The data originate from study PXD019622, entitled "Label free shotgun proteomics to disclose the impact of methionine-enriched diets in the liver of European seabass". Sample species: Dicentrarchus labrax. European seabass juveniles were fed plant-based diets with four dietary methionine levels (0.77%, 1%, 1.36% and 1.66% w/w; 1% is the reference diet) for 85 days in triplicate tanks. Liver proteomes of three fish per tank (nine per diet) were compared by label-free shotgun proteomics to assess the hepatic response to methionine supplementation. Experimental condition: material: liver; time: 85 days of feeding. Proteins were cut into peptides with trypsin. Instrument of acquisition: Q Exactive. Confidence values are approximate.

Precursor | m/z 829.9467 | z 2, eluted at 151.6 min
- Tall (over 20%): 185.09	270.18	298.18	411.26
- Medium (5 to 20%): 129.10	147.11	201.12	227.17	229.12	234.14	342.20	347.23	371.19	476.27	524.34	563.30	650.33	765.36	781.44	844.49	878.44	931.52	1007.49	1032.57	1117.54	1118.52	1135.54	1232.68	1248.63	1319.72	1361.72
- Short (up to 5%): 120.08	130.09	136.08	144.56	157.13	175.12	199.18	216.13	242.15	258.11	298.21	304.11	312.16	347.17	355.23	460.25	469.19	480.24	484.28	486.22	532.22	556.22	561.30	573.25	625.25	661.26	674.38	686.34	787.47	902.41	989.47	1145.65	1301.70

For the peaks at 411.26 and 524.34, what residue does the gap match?
A difference of 113.08 is observed; it matches leucine or isoleucine (L/I), residue mass 113.08.

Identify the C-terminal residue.
Lysine (K)

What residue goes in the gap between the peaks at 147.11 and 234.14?
Observed 87.03, residue mass 87.03, matched to serine (S).

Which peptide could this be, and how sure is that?
* [Acetyl]-AALLLQELDSSEISK, probability 99%

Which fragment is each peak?
  129.10 y1-H2O
  130.09 y1-NH3
  147.11 y1
  185.09 b2
  199.18 LL-CO internal
  201.12 IS internal
  216.13 y2-H2O
  227.17 LL internal
  229.12 LD internal
  234.14 y2
  242.15 LQ internal
  258.11 QE internal
  270.18 a3
  298.18 b3
  298.21 ALL internal
  304.11 SSE internal
  347.23 y3
  355.23 LLQ internal
  371.19 LQE internal
  411.26 b4
  476.27 y4
  484.28 LLQE internal
  486.22 QELD internal
  524.34 b5
  563.30 y5
  650.33 y6
  765.36 y7
  781.44 b7
  878.44 y8
  989.47 y9-H2O
  1007.49 y9
  1117.54 y10-H2O
  1118.52 y10-NH3
  1135.54 y10
  1248.63 y11
  1361.72 y12

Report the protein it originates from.
Nucleoprotein TPR (tprb, A0A8C4IXG9), residues 2 to 16.